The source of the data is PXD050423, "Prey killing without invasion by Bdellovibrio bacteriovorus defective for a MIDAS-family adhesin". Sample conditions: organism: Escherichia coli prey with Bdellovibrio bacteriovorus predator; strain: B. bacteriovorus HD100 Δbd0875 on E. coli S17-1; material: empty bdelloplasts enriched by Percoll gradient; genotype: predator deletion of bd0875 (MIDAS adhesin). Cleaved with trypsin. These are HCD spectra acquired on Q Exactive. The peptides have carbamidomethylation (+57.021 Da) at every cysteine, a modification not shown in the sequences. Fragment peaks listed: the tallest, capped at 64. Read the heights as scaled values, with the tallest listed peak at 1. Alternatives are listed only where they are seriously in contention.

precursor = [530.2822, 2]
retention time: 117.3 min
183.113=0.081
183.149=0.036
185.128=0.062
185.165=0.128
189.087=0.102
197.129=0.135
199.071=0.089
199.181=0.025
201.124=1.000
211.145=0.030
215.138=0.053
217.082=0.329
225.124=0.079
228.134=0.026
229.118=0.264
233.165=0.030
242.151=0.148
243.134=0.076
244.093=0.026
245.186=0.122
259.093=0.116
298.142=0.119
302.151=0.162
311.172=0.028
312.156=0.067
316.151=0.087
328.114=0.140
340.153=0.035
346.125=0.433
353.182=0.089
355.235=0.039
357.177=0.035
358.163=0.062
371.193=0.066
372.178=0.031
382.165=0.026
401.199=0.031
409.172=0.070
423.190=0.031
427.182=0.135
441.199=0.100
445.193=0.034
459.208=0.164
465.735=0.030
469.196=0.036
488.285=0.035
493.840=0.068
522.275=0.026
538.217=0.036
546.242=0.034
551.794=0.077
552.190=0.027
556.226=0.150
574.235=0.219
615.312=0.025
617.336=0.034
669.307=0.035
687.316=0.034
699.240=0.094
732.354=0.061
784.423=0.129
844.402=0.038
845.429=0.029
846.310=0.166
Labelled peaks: 245.186 = y2 | 229.118 = b2 | 316.151 = b3 | 445.193 = b4 | 574.235 = b5 | 687.316 = b6 | 355.235 = y3-H2O | 298.142 = b3-H2O | 427.182 = b4-H2O | 556.226 = b5-H2O | 669.307 = b6-H2O | 201.124 = a2 | 546.242 = a5 | 328.114 = int. SEE-H2O | 346.125 = int. SEE | 353.182 = int. ELQ-H2O | 371.193 = int. ELQ | 372.178 = int. EEL | 459.208 = int. LSEE
Likeliest peptide: DLSEELQIL (prob. 0.99)
Formula: C46H78N10O18; Calculated monoisotopic mass: 1058.5496 Da; Error: +0.3 ppm; Matched intensity: 51%; Peptide ends: one end was not made by the enzyme; Residues whose order the peaks leave open: D1-L2